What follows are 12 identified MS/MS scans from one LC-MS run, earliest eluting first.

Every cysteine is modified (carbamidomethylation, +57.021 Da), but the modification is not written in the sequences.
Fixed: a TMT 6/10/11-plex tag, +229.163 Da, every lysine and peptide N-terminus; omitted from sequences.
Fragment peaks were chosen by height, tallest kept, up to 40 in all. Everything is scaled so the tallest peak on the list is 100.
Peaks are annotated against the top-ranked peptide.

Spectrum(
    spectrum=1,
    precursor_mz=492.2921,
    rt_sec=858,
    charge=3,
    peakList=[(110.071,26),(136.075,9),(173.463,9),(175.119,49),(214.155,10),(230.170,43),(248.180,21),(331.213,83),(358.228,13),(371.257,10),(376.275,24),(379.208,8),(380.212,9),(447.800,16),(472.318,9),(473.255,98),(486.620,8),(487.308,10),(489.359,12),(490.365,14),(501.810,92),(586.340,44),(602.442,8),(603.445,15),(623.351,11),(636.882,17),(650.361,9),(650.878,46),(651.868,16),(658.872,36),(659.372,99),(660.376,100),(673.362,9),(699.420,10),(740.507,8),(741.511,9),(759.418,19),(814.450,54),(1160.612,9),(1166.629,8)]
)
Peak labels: 473.255 (b2) | 501.810 (y6^2+) | 331.213 (y3^2+) | 814.450 (b5) | 175.119 (y1) | 650.878 (b7^2+) | 586.340 (b3) | 230.170 (whole tag) | 759.418 (y4-NH3) | 358.228 (b1) | 699.420 (b4) | 487.308 (KE internal) | 380.212 (y4-NH3^2+) | 486.620 (precursor-NH3^3+)
Sequences that fit:
1. QDLIDKER | confident
Intensity explained: 52% | Stretches of unproven order: K6-E7

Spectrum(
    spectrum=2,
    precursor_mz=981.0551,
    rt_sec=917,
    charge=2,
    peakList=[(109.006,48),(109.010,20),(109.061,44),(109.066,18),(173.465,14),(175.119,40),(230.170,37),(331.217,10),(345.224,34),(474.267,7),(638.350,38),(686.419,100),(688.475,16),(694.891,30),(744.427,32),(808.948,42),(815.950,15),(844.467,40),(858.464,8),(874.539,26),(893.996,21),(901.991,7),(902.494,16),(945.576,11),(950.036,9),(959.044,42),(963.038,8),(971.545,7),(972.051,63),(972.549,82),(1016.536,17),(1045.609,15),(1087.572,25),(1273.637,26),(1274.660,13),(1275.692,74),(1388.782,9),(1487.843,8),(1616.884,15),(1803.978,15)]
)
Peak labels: 686.419 (y6) | 972.549 (precursor-NH3^2+) | 1275.692 (b9) | 972.051 (precursor-H2O^2+) | 808.948 (b12^2+) | 844.467 (b13^2+) | 175.119 (y1) | 638.350 (b9^2+) | 230.170 (whole tag) | 345.224 (y3) | 744.427 (b11^2+) | 694.891 (b10^2+) | 1273.637 (y13) | 874.539 (b4) | 1087.572 (y11) | 893.996 (b14^2+) | 1016.536 (y10) | 688.475 (b2) | 815.950 (y14^2+) | 1616.884 (b12) | 945.576 (b5) | 331.217 (b1) | 1388.782 (b10) | 858.464 (y8) | 1487.843 (b11) | 474.267 (y4)
Sequences that fit:
1. TKGEAGTGDIVEAVR | confident
Intensity explained: 75% | Stretches of unproven order: G3-E4, G6-T7, G8-D9

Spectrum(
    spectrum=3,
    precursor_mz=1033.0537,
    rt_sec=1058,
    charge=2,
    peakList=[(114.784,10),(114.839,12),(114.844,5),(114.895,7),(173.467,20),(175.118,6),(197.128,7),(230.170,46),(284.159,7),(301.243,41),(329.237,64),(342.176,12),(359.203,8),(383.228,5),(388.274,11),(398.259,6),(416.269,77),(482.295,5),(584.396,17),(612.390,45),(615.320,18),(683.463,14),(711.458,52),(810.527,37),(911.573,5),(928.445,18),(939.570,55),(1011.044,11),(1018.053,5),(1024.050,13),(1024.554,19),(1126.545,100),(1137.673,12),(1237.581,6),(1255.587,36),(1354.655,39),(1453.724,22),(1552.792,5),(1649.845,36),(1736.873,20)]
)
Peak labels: 1126.545 (y11) | 416.269 (b2) | 329.237 (b1) | 939.570 (b7) | 711.458 (b5) | 230.170 (whole tag) | 612.390 (b4) | 301.243 (a1) | 1354.655 (y13) | 810.527 (b6) | 1255.587 (y12) | 1649.845 (y16) | 1453.724 (y14) | 1736.873 (y17) | 1024.554 (precursor-H2O^2+ isotope) | 928.445 (y9) | 615.320 (y6) | 584.396 (a4) | 683.463 (a5) | 1024.050 (precursor-H2O^2+) | 1137.673 (b9) | 342.176 (y3-NH3) | 388.274 (a2) | 359.203 (y3) | 197.128 (PV internal) | 284.159 (SPV internal) | 175.118 (y1) | 398.259 (b2-H2O) | 1237.581 (y12-H2O) | 1552.792 (y15) | 383.228 (SPVV internal) | 911.573 (a7)
Sequences that fit:
1. VSPVVVEPTPSEANAPSR | confident
Intensity explained: 92% | Stretches of unproven order: P8-T9, P10-E12, A13-A15, P16-S17

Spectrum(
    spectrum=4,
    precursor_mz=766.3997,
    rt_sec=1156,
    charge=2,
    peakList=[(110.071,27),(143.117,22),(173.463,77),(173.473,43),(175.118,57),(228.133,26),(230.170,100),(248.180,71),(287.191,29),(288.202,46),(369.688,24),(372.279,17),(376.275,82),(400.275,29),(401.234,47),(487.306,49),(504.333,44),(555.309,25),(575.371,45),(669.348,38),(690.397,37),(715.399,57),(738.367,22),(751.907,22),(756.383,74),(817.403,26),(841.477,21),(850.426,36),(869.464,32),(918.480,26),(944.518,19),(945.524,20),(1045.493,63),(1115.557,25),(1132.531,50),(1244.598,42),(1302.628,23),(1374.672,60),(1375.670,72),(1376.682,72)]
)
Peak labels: 230.170 (whole tag) | 1045.493 (y9) | 175.118 (y1) | 715.399 (b5) | 1132.531 (y10) | 487.306 (b3) | 288.202 (y2) | 1244.598 (b10) | 287.191 (b1) | 400.275 (b2) | 817.403 (y7) | 1115.557 (b9) | 372.279 (a2)
Sequences that fit:
1. GLSPMPSSEELR | confident
Intensity explained: 35% | Stretches of unproven order: P4-M5, P6-E9

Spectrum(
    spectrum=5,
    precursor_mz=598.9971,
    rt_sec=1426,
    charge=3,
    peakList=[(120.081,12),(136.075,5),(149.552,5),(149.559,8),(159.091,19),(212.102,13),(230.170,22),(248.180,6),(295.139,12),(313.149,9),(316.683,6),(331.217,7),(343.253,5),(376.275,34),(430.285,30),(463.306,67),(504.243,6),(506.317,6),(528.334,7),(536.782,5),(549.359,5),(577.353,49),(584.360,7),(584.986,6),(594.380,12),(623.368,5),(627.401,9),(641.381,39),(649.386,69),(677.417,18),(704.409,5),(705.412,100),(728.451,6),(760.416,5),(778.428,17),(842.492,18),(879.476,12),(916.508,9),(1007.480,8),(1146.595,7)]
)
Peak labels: 705.412 (b4) | 649.386 (y3) | 463.306 (y2) | 577.353 (b3) | 376.275 (y1) | 430.285 (b2) | 230.170 (whole tag) | 159.091 (imm. W) | 677.417 (a4) | 778.428 (y4) | 212.102 (PN internal) | 295.139 (PNT-H2O internal) | 879.476 (y5) | 120.081 (imm. F) | 916.508 (b6) | 313.149 (PNT internal) | 331.217 (b1) | 1146.595 (b8) | 316.683 (y3-NH3^2+) | 760.416 (y4-H2O) | 549.359 (a3) | 536.782 (y7-H2O^2+)
Sequences that fit:
1. TVFQPNTEWSK | confident
Intensity explained: 76% | Stretches of unproven order: P5-N6

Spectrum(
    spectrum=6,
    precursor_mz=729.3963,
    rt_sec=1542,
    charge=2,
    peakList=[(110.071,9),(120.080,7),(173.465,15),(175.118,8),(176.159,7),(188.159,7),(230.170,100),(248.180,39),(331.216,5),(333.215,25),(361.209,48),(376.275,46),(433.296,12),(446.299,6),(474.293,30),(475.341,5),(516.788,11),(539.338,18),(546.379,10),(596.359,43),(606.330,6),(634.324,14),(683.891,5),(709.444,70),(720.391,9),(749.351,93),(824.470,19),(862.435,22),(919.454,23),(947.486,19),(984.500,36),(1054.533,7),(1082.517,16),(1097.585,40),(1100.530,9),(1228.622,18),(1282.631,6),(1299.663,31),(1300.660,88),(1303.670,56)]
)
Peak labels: 230.170 (whole tag) | 749.351 (b4) | 709.444 (y4) | 361.209 (b1) | 376.275 (y1) | 596.359 (y3) | 1097.585 (y7) | 984.500 (y6) | 474.293 (b2) | 333.215 (a1) | 919.454 (b6) | 862.435 (b5) | 824.470 (y5) | 539.338 (y2) | 1082.517 (b7) | 634.324 (b3) | 720.391 (precursor-H2O^2+) | 606.330 (a3) | 446.299 (a2)
Sequences that fit:
1. MLCDLGYK | confident
Intensity explained: 64% | Stretches of unproven order: none

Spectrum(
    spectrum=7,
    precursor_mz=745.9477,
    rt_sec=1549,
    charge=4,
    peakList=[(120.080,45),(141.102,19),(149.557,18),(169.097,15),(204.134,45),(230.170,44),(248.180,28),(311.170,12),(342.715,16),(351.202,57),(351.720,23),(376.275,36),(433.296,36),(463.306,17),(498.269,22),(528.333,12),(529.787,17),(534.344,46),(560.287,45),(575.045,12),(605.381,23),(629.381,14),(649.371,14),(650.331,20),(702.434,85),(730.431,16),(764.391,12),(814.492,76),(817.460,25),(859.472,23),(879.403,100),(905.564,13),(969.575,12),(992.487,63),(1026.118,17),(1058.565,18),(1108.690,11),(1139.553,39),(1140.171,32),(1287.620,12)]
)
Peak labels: 702.434 (y5) | 814.492 (b11^2+) | 534.344 (y3) | 230.170 (whole tag) | 376.275 (y1) | 433.296 (y2) | 1140.171 (b17^2+) | 817.460 (y6) | 605.381 (y4) | 351.720 (y5^2+) | 859.472 (b6) | 141.102 (PA-CO internal) | 1058.565 (b8) | 1026.118 (b15^2+) | 730.431 (b5) | 342.715 (y5-H2O^2+) | 169.097 (PA internal) | 629.381 (b4) | 905.564 (y13^2+) | 969.575 (b14^2+) | 311.170 (PNV internal) | 528.333 (b3)
Sequences that fit:
1. AVQTTEQAIVKPNVLLDPATGK | confident
Intensity explained: 52% | Stretches of unproven order: A1-Q3, Q7-A8, V10-K11, P12-V14

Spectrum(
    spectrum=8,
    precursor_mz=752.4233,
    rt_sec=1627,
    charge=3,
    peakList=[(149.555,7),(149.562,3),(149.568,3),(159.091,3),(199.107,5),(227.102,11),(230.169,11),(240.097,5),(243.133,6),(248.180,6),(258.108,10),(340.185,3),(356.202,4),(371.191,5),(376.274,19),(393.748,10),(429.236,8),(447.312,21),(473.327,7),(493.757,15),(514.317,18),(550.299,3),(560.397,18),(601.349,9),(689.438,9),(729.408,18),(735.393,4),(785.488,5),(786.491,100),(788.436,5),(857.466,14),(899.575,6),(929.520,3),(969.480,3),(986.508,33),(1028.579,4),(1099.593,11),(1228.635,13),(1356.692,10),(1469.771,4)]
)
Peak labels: 786.491 (y5) | 986.508 (b7) | 447.312 (y2) | 376.274 (y1) | 514.317 (b3) | 729.408 (b5) | 560.397 (y3) | 857.466 (b6) | 1228.635 (b9) | 230.169 (whole tag) | 227.102 (PE internal) | 1099.593 (b8) | 393.748 (y5^2+) | 1356.692 (b10) | 258.108 (QE internal) | 601.349 (b4) | 689.438 (y4) | 899.575 (y6) | 243.133 (EL internal) | 371.191 (QEL internal) | 240.097 (QE-H2O internal) | 199.107 (PE-CO internal) | 1469.771 (b11) | 340.185 (LPE internal) | 969.480 (b7-NH3)
Sequences that fit:
1. NGISQQELEQLPEIAK | confident
Intensity explained: 82% | Stretches of unproven order: N1-I3

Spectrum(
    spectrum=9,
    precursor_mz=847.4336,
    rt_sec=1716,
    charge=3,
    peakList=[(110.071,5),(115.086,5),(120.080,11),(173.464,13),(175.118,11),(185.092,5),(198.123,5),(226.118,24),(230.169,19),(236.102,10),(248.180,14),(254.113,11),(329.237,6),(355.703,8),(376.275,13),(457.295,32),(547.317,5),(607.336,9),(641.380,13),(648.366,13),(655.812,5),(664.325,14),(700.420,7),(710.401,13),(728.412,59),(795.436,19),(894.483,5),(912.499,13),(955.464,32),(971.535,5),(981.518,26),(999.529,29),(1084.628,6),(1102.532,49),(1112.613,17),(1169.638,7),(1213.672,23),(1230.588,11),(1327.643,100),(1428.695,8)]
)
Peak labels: 1327.643 (y11) | 728.412 (b5) | 1102.532 (y9) | 955.464 (y8) | 457.295 (b2) | 999.529 (b8) | 981.518 (b8-H2O) | 226.118 (QP internal) | 230.169 (whole tag) | 795.436 (y7) | 1112.613 (b9) | 664.325 (y11^2+) | 710.401 (b5-H2O) | 648.366 (y6) | 912.499 (b7) | 641.380 (b4) | 1230.588 (y10) | 175.118 (y1) | 120.080 (imm. F) | 1428.695 (y12) | 700.420 (a5) | 329.237 (b1) | 655.812 (y11-NH3^2+) | 894.483 (b7-H2O) | 198.123 (QP-CO internal) | 547.317 (y5) | 185.092 (PS internal) | 971.535 (a8)
Sequences that fit:
1. VQPSSPSSLTPQFCFTTSALR | confident
Intensity explained: 82% | Stretches of unproven order: P3-S4, P6-S7, T17-L20

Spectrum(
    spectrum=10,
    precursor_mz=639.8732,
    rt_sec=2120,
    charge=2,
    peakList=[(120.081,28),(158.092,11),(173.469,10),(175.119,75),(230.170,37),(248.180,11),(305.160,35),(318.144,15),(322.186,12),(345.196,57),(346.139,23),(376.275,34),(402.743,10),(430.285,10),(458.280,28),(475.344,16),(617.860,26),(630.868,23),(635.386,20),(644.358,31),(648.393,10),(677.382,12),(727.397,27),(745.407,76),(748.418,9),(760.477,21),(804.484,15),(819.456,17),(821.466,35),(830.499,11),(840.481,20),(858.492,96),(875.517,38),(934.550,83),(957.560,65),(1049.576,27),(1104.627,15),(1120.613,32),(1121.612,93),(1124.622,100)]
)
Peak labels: 858.492 (b5) | 934.550 (y7) | 745.407 (b4) | 175.119 (y1) | 957.560 (b6) | 345.196 (b1) | 230.170 (whole tag) | 305.160 (y2-NH3) | 821.466 (y6) | 644.358 (b3) | 120.081 (imm. F) | 458.280 (b2) | 727.397 (b4-H2O) | 630.868 (precursor-H2O^2+) | 840.481 (b5-H2O) | 635.386 (y5) | 1104.627 (b7) | 322.186 (y2) | 158.092 (y1-NH3) | 830.499 (a5) | 430.285 (a2)
Sequences that fit:
1. DLWTLVFR | confident
Intensity explained: 61% | Stretches of unproven order: none

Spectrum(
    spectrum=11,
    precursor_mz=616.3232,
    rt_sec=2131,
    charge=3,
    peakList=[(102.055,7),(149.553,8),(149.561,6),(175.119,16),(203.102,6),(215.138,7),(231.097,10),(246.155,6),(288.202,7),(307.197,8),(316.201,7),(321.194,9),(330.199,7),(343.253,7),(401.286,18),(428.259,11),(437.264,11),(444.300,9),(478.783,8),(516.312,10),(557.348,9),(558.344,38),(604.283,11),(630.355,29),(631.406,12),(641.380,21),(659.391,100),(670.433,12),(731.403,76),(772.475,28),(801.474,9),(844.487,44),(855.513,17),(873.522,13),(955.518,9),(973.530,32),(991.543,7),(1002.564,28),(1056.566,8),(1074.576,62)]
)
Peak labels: 175.119 (y1) | 670.433 (b4) | 604.283 (y5) | 801.474 (b5) | 557.348 (b3) | 102.055 (imm. E) | 246.155 (y2)
Sequences that fit:
1. VIDIMAEELGWDAR | probable
Intensity explained: 9% | Stretches of unproven order: V1-D3, A6-L9, G10-D12
Apparently also in the isolation window: LTNTLTELTNDILR [z=3] - 288.202 (y2) | 401.286 (y3) | 444.300 (b2) | 516.312 (y4) | 558.344 (b3) | 630.355 (y5) | 659.391 (b4) | 731.403 (y6) | 772.475 (b5) | 844.487 (y7) | 873.522 (b6) | 973.530 (y8) | 1002.564 (b7) | 1074.576 (y9)

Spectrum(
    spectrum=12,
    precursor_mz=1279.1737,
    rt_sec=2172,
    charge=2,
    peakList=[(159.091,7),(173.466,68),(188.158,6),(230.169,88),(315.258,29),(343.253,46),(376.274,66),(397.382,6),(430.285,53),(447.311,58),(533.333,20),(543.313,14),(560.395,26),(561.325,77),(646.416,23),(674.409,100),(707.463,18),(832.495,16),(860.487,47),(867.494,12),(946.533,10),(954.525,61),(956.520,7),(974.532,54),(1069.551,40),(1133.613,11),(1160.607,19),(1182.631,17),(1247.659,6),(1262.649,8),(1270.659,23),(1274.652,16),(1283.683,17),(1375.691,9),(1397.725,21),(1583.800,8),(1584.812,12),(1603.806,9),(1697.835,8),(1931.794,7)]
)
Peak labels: 674.409 (b4) | 230.169 (whole tag) | 561.325 (b3) | 376.274 (y1) | 954.525 (y6) | 447.311 (y2) | 974.532 (b6) | 430.285 (b2) | 860.487 (b5) | 343.253 (b1) | 1069.551 (y7) | 315.258 (a1) | 560.395 (y3) | 646.416 (a4) | 1270.659 (precursor-NH3^2+) | 1397.725 (y10) | 533.333 (a3) | 1160.607 (b7) | 707.463 (y4) | 1283.683 (y9) | 1182.631 (y8) | 832.495 (a5) | 1274.652 (b8) | 543.313 (b3-H2O) | 867.494 (y5) | 1584.812 (y11 isotope) | 946.533 (a6) | 1375.691 (b9) | 1603.806 (b11) | 1697.835 (y12) | 1583.800 (y11) | 956.520 (b6-H2O) | 159.091 (imm. W)
Sequences that fit:
1. ISMLWNWNTIDSCFIAK | confident
Intensity explained: 90% | Stretches of unproven order: none

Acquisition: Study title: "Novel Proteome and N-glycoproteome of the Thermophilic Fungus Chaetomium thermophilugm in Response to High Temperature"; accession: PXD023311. The sample is from Thermochaetoides thermophila. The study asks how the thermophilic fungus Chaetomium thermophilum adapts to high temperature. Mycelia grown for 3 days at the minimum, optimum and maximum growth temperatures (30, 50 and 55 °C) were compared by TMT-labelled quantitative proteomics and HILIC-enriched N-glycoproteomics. The sample: strain: CGMCC 3.17990; material: mycelium; medium: CCM medium; time: 3 days growth; temperature: 30, 50 and 55 °C mixed in one TMT set; fraction: 13. The proteins were cleaved with trypsin. How were the spectra acquired? On Q Exactive Plus, using HCD.